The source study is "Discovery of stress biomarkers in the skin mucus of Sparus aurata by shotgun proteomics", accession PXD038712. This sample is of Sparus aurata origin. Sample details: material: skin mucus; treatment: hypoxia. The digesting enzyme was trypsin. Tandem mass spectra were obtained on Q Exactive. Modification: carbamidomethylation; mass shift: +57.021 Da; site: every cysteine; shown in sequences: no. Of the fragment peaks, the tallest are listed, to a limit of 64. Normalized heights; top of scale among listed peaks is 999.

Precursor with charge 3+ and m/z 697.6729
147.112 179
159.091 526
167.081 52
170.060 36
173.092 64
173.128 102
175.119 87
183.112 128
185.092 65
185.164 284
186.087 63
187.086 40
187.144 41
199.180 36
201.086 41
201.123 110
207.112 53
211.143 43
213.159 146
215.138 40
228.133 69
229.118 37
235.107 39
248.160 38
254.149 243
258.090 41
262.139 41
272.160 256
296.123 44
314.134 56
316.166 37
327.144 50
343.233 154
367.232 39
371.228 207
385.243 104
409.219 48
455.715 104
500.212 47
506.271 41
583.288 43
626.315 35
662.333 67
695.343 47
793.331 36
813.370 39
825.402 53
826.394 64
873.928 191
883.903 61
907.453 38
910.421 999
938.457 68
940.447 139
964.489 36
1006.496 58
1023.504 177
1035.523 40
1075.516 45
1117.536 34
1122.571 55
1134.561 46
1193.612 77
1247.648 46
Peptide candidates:
#1 ASWPSEWLQDTKGEDTLK (confidence 0.90)
Calculated mass: 2089.9956 Da
Precursor mass error: +0.6 ppm
Explained intensity: 24%
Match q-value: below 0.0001
Protein: Glutathione S-transferase rho (LOC115578778, A0A671U4W1)
Protein positions: 207-224
Species: Sparus aurata
Measured neutral mass: 2089.997 Da
Stretches of unproven order: A1-W3, S5-W7, D10-K12, G13-L17
Peak identities: {"147.112": "y1", "159.091": "Imm-W", "296.123": "int(PSE-H2O)", "314.134": "int(PSE)", "327.144": "b3-H2O", "343.233": "y3-H2O", "500.212": "int(WPSE)", "662.333": "y6", "825.402": "y14^2", "873.928": "y15^2", "1006.496": "y9", "1117.536": "y10-NH3", "1134.561": "y10", "1247.648": "y11"}